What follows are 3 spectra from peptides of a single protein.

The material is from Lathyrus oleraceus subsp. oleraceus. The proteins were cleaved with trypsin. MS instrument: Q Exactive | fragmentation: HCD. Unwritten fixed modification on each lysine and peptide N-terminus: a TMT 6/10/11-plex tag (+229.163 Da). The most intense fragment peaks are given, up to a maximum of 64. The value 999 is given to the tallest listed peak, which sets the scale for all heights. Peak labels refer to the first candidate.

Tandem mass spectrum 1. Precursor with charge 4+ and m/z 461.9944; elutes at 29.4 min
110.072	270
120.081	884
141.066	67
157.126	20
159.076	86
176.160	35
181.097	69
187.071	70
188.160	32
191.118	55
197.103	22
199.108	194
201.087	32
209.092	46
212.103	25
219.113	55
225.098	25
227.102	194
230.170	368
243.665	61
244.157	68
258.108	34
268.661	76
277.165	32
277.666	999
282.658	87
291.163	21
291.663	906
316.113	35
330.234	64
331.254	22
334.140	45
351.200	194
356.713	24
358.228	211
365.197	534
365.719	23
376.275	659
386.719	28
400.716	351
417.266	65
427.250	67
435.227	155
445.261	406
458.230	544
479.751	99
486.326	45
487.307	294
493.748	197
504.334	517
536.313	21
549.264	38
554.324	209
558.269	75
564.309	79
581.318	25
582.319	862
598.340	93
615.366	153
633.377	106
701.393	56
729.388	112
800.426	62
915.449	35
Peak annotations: 110.072 is Imm-H; 120.081 is Imm-F; 159.076 is int. AN(deam)-CO; 187.071 is int. AN(deam); 191.118 is int. FA-CO; 197.103 is int. SH-CO; 199.108 is int. EP-CO; 201.087 is int. AE; 209.092 is int. EP-H2O; 219.113 is int. FA; 225.098 is int. SH; 227.102 is int. EP; 230.170 is intact tag; 244.157 is y2-NH3++; 258.108 is int. EQ; 282.658 is b3-H2O++; 291.663 is b3++; 316.113 is int. N(deam)AE; 330.234 is a1; 334.140 is int. FAN(deam); 356.713 is y4-H2O++; 358.228 is b1; 365.197 is b4++; 365.719 is y4++; 376.275 is y1; 400.716 is b5++; 417.266 is a2; 427.250 is b2-H2O; 445.261 is b2; 458.230 is b6++; 486.326 is y2-H2O; 487.307 is y2-NH3; 493.748 is b7++; 504.334 is y2; 549.264 is b8-H2O++; 554.324 is a3; 558.269 is b8++; 564.309 is b3-H2O; 582.319 is b3; 615.366 is y3-H2O; 633.377 is y3; 701.393 is a4; 729.388 is b4; 800.426 is b5; 915.449 is b6
Likeliest peptide: QSHFAN(deam)AEPEQK, very high, 99%

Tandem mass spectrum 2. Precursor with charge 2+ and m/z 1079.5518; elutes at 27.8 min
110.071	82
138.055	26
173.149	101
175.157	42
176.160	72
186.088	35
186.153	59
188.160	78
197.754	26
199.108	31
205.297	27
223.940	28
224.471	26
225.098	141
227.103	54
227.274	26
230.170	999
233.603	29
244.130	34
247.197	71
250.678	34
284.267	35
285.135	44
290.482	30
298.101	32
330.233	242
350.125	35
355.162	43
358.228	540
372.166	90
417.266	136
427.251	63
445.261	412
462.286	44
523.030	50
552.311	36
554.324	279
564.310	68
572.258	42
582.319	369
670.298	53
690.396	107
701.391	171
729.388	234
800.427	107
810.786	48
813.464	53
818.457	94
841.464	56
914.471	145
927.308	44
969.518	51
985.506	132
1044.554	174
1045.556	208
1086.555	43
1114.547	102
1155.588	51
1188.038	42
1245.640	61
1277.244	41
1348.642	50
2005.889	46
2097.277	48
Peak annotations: 110.071 is Imm-H; 186.088 is y2-H2O; 199.108 is int. EP-CO; 225.098 is int. SH; 227.103 is int. EP; 230.170 is intact tag; 285.135 is int. HF; 330.233 is a1; 355.162 is int. PEQ; 358.228 is b1; 372.166 is int. SHF; 417.266 is a2; 427.251 is b2-H2O; 445.261 is b2; 554.324 is a3; 564.310 is b3-H2O; 582.319 is b3; 690.396 is y4; 701.391 is a4; 729.388 is b4; 800.427 is b5; 818.457 is y5; 841.464 is int. PEQKE; 914.471 is b6; 969.518 is int. PEQKEQ; 985.506 is b7; 1044.554 is y7; 1045.556 is y7 isotope; 1086.555 is a8; 1114.547 is b8; 1155.588 is y8-H2O
Likeliest peptide: QSHFANAEPEQKEQG, very high, 99%

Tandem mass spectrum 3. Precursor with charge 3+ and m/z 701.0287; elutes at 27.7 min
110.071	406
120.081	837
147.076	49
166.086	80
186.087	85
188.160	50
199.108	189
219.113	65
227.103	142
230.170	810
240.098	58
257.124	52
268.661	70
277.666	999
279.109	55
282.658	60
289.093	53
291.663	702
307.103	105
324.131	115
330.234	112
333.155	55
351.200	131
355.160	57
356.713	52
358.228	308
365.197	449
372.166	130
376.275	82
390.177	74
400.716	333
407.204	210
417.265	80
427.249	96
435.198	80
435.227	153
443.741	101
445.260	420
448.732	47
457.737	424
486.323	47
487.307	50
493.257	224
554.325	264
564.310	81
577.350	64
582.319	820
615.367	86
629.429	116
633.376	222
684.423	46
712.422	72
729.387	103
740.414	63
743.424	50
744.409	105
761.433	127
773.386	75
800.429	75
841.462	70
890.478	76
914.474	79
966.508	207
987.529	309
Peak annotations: 110.071 is Imm-H; 120.081 is Imm-F; 147.076 is y1; 186.087 is int. AN; 199.108 is int. EP-CO; 219.113 is int. FA; 227.103 is int. EP; 230.170 is intact tag; 257.124 is int. ANA; 282.658 is b3-H2O++; 291.663 is b3++; 330.234 is a1; 333.155 is int. FAN; 355.160 is int. PEQ; 358.228 is b1; 365.197 is b4++; 372.166 is int. SHF; 400.716 is b5++; 417.265 is a2; 427.249 is b2-H2O; 445.260 is b2; 448.732 is b6-H2O++; 457.737 is b6++; 486.323 is int. QK; 487.307 is int. KE; 493.257 is b7++; 554.325 is a3; 564.310 is b3-H2O; 582.319 is b3; 615.367 is y3-H2O; 633.376 is y3; 712.422 is int. PEQK; 729.387 is b4; 743.424 is y4-H2O; 744.409 is y4-NH3; 761.433 is y4; 800.429 is b5; 841.462 is int. PEQKE; 890.478 is y5; 914.474 is b6; 987.529 is y6
Likeliest peptide: QSHFANAEPEQKEQ, very high, 99%

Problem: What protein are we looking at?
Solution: Convicilin (cvc, Q9M3X6, Pisum sativum).

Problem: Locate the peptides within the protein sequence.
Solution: QSHFANAEPEQK (583-594), QSHFANAEPEQKEQ (583-596), QSHFANAEPEQKEQG (583-597).

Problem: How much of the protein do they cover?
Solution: 15 of 613 residues (2%).